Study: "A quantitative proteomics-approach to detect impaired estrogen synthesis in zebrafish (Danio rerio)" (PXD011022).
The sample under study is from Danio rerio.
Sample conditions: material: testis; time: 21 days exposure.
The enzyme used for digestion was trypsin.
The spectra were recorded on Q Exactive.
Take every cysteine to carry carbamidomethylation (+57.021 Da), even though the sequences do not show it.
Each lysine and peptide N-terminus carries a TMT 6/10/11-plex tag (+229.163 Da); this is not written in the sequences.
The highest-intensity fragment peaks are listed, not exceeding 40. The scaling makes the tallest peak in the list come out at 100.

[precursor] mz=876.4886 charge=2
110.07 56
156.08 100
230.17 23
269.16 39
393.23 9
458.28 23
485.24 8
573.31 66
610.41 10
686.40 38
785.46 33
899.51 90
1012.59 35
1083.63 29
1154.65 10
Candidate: IDDLVGGLAALSELH (0.99)
Modifications: only the fixed ones
Elemental formula: C75[13C]4H131N18[15N]O25
Calculated mass: 1750.9668 Da
Error: -2.4 ppm
Bond coverage: 10 of 14
Neutral mass: 1750.963 Da
Labelled peaks: 156.08 -> y1; 899.51 -> b7; 573.31 -> b3; 110.07 -> immonium H; 269.16 -> y2; 686.40 -> b4; 1012.59 -> b8; 785.46 -> b5; 1083.63 -> b9; 230.17 -> cleaved tag; 458.28 -> b2; 485.24 -> y4